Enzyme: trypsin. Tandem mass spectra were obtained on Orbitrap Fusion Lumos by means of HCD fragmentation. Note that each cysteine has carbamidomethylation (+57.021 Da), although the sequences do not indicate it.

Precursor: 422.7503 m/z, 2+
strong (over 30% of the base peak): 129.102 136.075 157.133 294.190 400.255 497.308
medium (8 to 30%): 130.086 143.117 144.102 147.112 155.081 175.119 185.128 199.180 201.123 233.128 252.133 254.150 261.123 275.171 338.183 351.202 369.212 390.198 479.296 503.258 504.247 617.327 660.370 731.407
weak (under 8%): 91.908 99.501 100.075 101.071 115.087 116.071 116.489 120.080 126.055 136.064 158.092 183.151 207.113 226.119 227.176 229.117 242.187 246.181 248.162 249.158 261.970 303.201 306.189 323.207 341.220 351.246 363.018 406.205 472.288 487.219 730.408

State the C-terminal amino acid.
The residue is lysine (K).

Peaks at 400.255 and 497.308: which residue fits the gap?
Observed difference: 97.053. Matching residue: proline (P). Residue mass: 97.053.

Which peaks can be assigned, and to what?
129.102 y1-18 | 130.086 y1-17 | 136.075 imm Y | 147.112 y1 | 155.081 internal PG | 157.133 a2 | 185.128 b2 | 233.128 internal YP-28 | 246.181 y2 | 249.158 y5^2 | 252.133 internal PPG | 254.150 internal PGV | 261.123 internal YP | 303.201 y3 | 351.202 internal PPGV | 400.255 y4 | 497.308 y5 | 660.370 y6 | 731.407 y7

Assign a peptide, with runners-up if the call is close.
IAYPPGVK (prob. 99%)

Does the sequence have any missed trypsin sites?
No site was missed.

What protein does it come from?
Sister chromatid cohesion protein PDS5 homolog A (PDS5A, Q29RF7), residues 23 to 30.

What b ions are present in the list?
b2.